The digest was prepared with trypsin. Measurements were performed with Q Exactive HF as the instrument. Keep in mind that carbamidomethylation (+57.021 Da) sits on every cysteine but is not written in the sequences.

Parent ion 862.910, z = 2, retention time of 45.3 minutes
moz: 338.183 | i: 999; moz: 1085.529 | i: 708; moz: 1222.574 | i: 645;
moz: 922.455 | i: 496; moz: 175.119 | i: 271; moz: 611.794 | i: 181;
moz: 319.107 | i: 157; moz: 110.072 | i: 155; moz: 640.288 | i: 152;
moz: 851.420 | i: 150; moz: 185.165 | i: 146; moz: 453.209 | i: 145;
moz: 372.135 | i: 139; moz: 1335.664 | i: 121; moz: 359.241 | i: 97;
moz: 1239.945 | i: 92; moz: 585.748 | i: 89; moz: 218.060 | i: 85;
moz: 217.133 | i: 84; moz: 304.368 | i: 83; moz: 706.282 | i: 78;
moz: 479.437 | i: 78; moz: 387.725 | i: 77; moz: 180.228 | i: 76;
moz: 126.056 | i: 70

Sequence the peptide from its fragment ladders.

The precursor at m/z 862.910, charge 2+, has a neutral mass of 1723.805 Da.

With water plus a proton (19.018) as the starting point, the y ladder from the C-terminus reads:
y1 175.119: +156.101 = R
y2 338.183: +163.064 = Y
y3 453.209: +115.026 = D
y? 851.420: +398.211 = residues not identified by this step
y? 922.455: +71.035 = A
y? 1085.529: +163.074 = Y
y? 1222.574: +137.045 = H
y? 1335.664: +113.090 = L/I
Last y ion to whole peptide (MH+): 389.15 = residues not identified by this step

Series: b; read from: N-terminus; start: a proton (1.007):
b2 218.060: +217.053 = perhaps C(+57.02) + G (order unknown)
b3 319.107: +101.047 = T
b? 640.288: +321.181 = residues not identified by this step

Given the precursor mass, the b ion at 319.107 and the y ion at 1335.664 break bonds that are 71.05 apart: A

Reading, N- to C-terminus: <gap 217.053>TALHYA<gap 398.211>DYR (unresolved stretches are given as masses). Read L as L or I.

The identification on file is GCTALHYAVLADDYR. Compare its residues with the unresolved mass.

Gap 217.053 -> GC(+57.02) (217.052)
Gap 398.211 -> VLAD (398.217)
Whole peptide: calculated 1723.799 Da, measured 1723.805.

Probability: 99%
Fragment annotation: 175.119 -> y1; 338.183 -> y2; 453.209 -> y3; 851.420 -> y7; 922.455 -> y8; 1085.529 -> y9; 1222.574 -> y10; 611.794 -> y10^2+; 1335.664 -> y11; 218.060 -> b2; 319.107 -> b3; 640.288 -> b6; 372.135 -> b4-H2O; 110.072 -> imm H